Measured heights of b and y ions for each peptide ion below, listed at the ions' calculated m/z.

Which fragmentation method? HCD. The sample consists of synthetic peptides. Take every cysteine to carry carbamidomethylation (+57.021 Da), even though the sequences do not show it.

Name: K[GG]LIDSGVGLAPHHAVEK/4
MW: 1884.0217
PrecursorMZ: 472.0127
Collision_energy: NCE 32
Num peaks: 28
147.113 15 y1
276.155 11 y2
292.164 2 y5++
292.674 2 b4++
356.229 23 b2
360.693 34 y6++
375.224 6 y3
409.219 88 y7++
414.235 2 b7++
444.738 43 y8++
446.261 11 y4
469.313 13 b3
501.280 11 y9++
529.791 100 y10++
579.325 9 y11++
583.320 32 y5
584.340 16 b4
607.836 8 y12++
651.352 6 y13++
708.865 6 y14++
720.379 17 y6
728.394 79 b6
817.432 62 y7
827.462 3 b7
884.484 7 b8
888.469 18 y8
1001.553 2 y9
1058.574 11 y10

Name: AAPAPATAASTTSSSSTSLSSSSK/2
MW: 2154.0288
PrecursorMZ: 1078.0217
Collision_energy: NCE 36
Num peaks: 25
143.081 9 b2
147.113 11 y1
234.145 18 y2
240.134 100 b3
311.171 24 b4
321.177 24 y3
408.209 32 y4
495.241 61 y5
580.309 10 b7
608.325 27 y6
651.346 6 b8
695.357 48 y7
796.405 33 y8
883.437 31 y9
922.940 5 y20++
970.469 31 y10
1057.501 32 y11
1144.533 37 y12
1245.580 30 y13
1346.628 25 y14
1433.660 48 y15
1504.697 32 y16
1575.734 19 y17
1676.782 10 y18
1844.872 8 y20

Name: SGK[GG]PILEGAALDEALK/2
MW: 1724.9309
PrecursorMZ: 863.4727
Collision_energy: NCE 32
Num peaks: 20
147.113 4 y1
260.197 4 y2
331.234 5 y3
387.199 100 b3
460.277 7 y4
484.251 2 b4
575.304 7 y5
597.336 5 b5
670.377 7 y13++
688.388 8 y6
710.420 5 b6
759.425 10 y7
791.446 4 y14++
830.462 5 y8
839.462 3 b7
887.483 25 y9
1016.526 21 y10
1129.610 30 y11
1242.694 6 y12
1339.747 85 y13

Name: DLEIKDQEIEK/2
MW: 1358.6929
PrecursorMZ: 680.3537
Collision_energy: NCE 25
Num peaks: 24
147.113 31 y1
229.118 59 b2
276.155 31 y2
358.161 100 b3
389.239 15 y3
445.235 6 y7++
471.245 18 b4
486.238 2 b8++
501.777 41 y8++
518.282 5 y4
542.780 1 b9++
566.298 47 y9++
599.340 2 b5
622.840 60 y10++
646.341 19 y5
714.367 15 b6
761.368 35 y6
842.425 2 b7
889.463 44 y7
971.468 11 b8
1002.547 25 y8
1084.552 7 b9
1131.589 11 y9
1213.595 8 b10

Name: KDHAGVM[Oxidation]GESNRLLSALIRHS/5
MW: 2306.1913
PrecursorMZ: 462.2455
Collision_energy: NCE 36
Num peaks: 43
106.050 45 y1
191.098 9 b3++
200.109 2 y3++
226.616 8 b4++
243.109 26 y2
244.129 7 b2
255.127 20 b5++
256.651 15 y4++
304.661 18 b6++
313.193 25 y5++
348.711 17 y6++
378.179 10 b7++
392.227 25 y7++
399.210 51 y3
406.690 2 b8++
433.535 11 b12+++
448.769 7 y8++
452.225 16 b4
456.269 15 y12+++
471.211 8 b9++
499.283 8 y13+++
505.311 4 y9++
508.924 4 b14+++
509.247 27 b5
512.294 100 y4
518.290 26 y14+++
537.935 2 b15+++
567.302 19 y15+++
600.325 2 y16+++
608.315 18 b6
625.378 37 y5
640.383 11 y11++
683.899 51 y12++
696.415 22 y6
706.341 4 b13++
748.421 10 y13++
776.931 36 y14++
783.447 35 y7
806.399 4 b15++
841.918 3 b16++
850.449 4 y15++
896.531 4 y8
928.494 4 y17++

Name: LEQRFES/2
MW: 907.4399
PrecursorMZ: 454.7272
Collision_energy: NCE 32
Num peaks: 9
106.050 10 y1
243.134 17 b2
398.185 2 y6++
527.294 8 b4
538.262 14 y4
666.321 100 y5
674.362 6 b5
795.363 80 y6
803.405 6 b6

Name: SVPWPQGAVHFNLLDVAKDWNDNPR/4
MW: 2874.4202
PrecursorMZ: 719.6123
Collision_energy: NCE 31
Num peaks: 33
175.119 6 y1
187.108 13 b2
272.172 6 y2
386.215 17 y3
501.242 3 y4
522.747 10 y8++
558.265 6 y9++
607.799 11 y10++
615.284 7 y5
651.990 2 y16+++
665.313 4 y11++
692.362 2 b19+++
721.855 4 y12++
727.699 6 y19+++
770.386 6 y20+++
778.397 3 y13++
792.403 2 b21+++
801.364 17 y6
802.737 100 y21+++
835.418 7 y14++
864.763 8 y22+++
908.952 9 y15++
916.391 22 y7
977.482 13 y16++
1027.016 4 y17++
1044.486 9 y8
1091.045 14 y19++
1115.523 10 y9
1155.075 2 y20++
1203.601 13 y21++
1214.591 4 y10
1329.618 4 y11
1442.702 2 y12